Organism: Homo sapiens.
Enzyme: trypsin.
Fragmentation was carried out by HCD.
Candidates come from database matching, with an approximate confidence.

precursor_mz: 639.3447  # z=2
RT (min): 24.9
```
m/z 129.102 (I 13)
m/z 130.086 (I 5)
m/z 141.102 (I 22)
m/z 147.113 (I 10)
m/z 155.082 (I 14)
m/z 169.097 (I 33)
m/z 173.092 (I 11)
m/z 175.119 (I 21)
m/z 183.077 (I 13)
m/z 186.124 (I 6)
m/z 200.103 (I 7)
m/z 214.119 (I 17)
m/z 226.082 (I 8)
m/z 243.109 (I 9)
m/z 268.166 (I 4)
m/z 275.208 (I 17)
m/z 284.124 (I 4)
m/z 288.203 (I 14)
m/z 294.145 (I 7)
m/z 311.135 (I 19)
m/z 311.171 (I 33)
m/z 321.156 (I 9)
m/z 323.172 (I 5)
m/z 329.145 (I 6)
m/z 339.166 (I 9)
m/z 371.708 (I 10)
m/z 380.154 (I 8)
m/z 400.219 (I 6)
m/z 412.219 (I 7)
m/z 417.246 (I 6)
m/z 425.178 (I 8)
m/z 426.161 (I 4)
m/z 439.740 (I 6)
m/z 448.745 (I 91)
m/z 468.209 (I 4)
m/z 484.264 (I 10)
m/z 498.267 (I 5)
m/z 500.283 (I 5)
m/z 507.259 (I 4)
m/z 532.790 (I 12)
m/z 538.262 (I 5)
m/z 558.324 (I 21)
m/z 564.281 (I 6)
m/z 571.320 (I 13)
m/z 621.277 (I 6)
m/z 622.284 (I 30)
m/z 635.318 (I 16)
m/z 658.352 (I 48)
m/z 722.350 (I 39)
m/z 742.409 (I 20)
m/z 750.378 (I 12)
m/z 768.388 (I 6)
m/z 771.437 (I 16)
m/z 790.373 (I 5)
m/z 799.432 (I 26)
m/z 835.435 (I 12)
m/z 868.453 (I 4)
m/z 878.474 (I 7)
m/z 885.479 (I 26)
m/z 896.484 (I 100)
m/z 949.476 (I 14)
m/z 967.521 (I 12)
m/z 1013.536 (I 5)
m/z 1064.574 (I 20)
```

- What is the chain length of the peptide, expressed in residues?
  The peptide has 13 residues.

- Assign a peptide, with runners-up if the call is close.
  [+43.0058]-GLPAPGPSPADKK (confidence 99%)

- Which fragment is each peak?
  {"y9": 896.48, "y9 2+": 448.75, "b3": 311.17, "int PA": 169.10, "y8": 799.43, "int PA-CO": 141.10, "y5": 558.32, "y7": 742.41, "y11": 1064.57, "y2": 275.21, "b2": 214.12, "int PG": 155.08, "y1-H2O": 129.10, "y11 2+": 532.79, "y10": 967.52, "y10 2+": 484.26, "y7 2+": 371.71, "y1": 147.11, "int PGPS": 339.17, "int PADK": 412.22, "y9-H2O": 878.47, "y8 2+": 400.22, "y9-H2O 2+": 439.74, "a2": 186.12, "int PAPG": 323.17, "y1-NH3": 130.09, "int PAPGPS": 507.26, "int PAD": 284.12, "int PSPAD": 468.21}

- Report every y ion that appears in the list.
  y1, y2, y5, y7, y8, y9, y10 and y11.

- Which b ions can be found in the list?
  b2 and b3.

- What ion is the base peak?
  m/z 896.484 is identified as y9, representing the last 9 residues (PGPSPADKK), charge 1+.